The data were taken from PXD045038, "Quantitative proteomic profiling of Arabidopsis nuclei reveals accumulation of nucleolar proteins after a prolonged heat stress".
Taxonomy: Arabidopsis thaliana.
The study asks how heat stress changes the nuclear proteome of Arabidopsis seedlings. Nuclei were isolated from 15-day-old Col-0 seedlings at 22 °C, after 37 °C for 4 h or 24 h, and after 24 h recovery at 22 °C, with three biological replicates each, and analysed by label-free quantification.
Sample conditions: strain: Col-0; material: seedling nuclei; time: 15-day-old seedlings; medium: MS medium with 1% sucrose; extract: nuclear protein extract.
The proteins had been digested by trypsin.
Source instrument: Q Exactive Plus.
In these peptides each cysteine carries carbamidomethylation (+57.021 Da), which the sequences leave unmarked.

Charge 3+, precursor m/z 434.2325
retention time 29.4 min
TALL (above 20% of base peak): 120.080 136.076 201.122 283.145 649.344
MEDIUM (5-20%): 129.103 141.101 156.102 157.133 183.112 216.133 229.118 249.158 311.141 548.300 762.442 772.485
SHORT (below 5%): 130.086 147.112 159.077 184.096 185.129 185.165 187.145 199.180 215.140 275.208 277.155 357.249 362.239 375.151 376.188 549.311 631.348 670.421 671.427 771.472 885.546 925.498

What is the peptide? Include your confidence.
DIFYITGESKK (confidence 99%)

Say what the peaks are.
mz,ion
201.122,a2
120.080,immonium F
283.145,int(FY-28)
136.076,immonium Y
649.344,y6
762.442,y7
311.141,int(FY)
229.118,b2
129.103,y1-18
548.300,y5
249.158,int(YI-28)
216.133,int(SK)
147.112,y1
925.498,y8
362.239,y3
376.188,b3
275.208,y2
215.140,int(IT)
277.155,int(YI)
130.086,y1-17
187.145,int(IT-28)
631.348,y6-18
375.151,int(TGES)
159.077,int(TG)

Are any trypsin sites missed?
missed=1; after K10.

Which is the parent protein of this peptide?
Heat shock protein 90-1 (HSP90-1, P27323), residues 462 to 472; number of other genes with the same peptide: 10.